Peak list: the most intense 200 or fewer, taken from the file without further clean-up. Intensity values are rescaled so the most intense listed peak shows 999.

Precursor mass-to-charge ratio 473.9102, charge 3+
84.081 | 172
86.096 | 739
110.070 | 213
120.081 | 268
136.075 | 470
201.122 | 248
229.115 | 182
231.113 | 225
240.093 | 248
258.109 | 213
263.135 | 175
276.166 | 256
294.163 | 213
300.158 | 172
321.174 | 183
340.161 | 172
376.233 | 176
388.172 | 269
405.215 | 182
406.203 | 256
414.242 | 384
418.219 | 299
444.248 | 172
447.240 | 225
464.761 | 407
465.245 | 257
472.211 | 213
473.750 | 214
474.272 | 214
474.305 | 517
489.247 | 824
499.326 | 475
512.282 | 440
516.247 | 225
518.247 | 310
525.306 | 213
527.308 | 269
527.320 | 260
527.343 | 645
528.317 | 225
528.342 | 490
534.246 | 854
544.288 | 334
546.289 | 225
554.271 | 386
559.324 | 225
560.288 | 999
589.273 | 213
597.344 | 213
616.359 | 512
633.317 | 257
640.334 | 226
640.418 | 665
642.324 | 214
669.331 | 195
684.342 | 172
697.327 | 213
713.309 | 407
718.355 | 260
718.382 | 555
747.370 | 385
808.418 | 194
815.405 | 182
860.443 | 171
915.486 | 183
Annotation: 489.247 y_4, 560.288 y_5 +A, 263.135 b_2 +VY, 633.317 b_5 +LEQ, 747.370 b_6 +N, 860.443 b_7 +L, 472.211 y_4-NH3, 86.096 imm(L/I), 136.075 imm(Y)
Rank 1: VYLEQNLAAQDR (strong, 90%)
Monoisotopic mass: 1418.7154 Da; Intensity explained: 21%; Bond coverage: 5 of 11; Observed mass: 1418.709 Da; Order taken from the database: V1-Y2, L3-Q5, A9-R12

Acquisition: Sample origin: Homo sapiens. Recorded for this sample: strain: induced pluripotent stem cell line 606A1, passage 46; material: cell lysate. Peptides were generated by digestion with trypsin. Mass spectrometer used: TripleTOF 5600.